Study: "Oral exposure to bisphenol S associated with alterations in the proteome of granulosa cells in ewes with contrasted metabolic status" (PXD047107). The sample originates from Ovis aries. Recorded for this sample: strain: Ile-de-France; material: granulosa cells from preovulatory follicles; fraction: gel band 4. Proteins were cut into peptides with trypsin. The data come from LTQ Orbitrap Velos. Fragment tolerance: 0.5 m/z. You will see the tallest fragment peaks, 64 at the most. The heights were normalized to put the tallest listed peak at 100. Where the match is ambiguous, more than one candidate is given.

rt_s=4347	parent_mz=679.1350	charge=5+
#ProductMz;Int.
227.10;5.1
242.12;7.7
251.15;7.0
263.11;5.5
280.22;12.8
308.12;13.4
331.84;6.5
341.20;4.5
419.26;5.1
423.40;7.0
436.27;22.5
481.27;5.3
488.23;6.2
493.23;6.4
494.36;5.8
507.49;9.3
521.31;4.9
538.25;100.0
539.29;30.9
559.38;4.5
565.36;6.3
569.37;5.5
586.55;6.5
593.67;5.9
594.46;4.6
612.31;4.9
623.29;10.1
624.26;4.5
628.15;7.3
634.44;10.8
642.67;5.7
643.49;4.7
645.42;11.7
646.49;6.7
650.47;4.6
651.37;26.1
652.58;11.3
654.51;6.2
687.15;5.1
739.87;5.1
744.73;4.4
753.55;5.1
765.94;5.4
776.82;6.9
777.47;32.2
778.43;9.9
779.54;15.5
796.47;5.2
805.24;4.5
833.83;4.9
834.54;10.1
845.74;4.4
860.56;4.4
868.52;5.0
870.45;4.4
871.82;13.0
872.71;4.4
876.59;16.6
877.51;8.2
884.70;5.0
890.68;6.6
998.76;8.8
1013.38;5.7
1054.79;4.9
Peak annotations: 436.27 = y3 | 565.36 = y4 | 777.47 = y6 | 876.59 = y7 | 507.49 = y8^2+ | 890.68 = y14^2+ | 998.76 = y16^2+ | 871.82 = y22^3+ | 308.12 = b2 | 423.40 = b3 | 538.25 = b4 | 651.37 = b5 | 779.54 = b6 | 645.42 = y5-NH3 | 280.22 = a2 | 539.29 = b4 iso1 | 778.43 = y6 iso1 | 877.51 = y7 iso1
ID: (+57.02)-HLDDLKGTFAQLSELHC(+57.02)DKLHVDPENFR
Confidence in the match: 60%
Alternative assignments: H(+57.02)LDDLKGTFAQLSELHC(+57.02)DKLHVDPENFR (prob. 10%)
The doubt is over which residue is modified.